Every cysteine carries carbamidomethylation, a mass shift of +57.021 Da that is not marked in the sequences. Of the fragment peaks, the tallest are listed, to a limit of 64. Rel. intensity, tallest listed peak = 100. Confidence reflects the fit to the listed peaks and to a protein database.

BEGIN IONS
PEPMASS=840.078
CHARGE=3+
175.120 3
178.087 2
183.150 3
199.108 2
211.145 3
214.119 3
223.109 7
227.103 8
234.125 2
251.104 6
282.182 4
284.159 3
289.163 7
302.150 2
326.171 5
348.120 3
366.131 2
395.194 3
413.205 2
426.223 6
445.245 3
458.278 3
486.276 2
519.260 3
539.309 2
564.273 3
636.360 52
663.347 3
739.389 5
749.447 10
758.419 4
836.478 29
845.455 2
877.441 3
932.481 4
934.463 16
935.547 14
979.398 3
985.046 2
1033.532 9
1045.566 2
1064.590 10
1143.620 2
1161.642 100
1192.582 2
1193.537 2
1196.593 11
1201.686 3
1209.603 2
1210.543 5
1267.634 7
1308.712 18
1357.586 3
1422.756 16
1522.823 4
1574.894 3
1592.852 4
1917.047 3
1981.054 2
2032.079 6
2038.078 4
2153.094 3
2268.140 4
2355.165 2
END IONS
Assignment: YSDN[Deamidated]GSTLSAVNFPEVSLPLHGGR (prob. 0.95)
Modified residues: deamidation on N4
Molecular formula: C110H168N30O38
Share of listed intensity explained: 72%
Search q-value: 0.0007
Neutral mass: 2517.212 Da
Order not fixed by the main ion series: S6-S9, A10-V11
Ion assignments: y1 (175.120); y3 (289.163); y4 (426.223); y5 (539.309); y6 (636.360); y7 (749.447); y8 (836.478); y9 (935.547); y10 (1064.590); y11 (1161.642); y12 (1308.712); y13 (1422.756); y15 (1592.852); y19 (1981.054); y20 (2038.078); y21 (2153.094); y22 (2268.140); y23 (2355.165); b2 (251.104); b3 (366.131); b13 (1357.586); b3-H2O (348.120); b10-H2O (979.398); a2 (223.109); internal LP-CO (183.150); internal PE-CO (199.108); internal LP (211.145); internal VN (214.119); internal PE (227.103); internal PEV (326.171); internal PEVS (413.205)

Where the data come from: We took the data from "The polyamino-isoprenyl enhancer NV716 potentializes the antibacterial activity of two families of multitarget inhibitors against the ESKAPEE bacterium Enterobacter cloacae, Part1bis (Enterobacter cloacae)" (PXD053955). Sample species: Enterobacter cloacae. Sample details: strain: ATCC 23355; material: cell lysate; extract: streptavidin enrichment of click-labelled proteins. Enzymatic digestion was performed using trypsin. Instrument of acquisition: Q Exactive Plus. Multiply charged fragments may be listed at their singly charged m/z, since the data were charge-deconvoluted.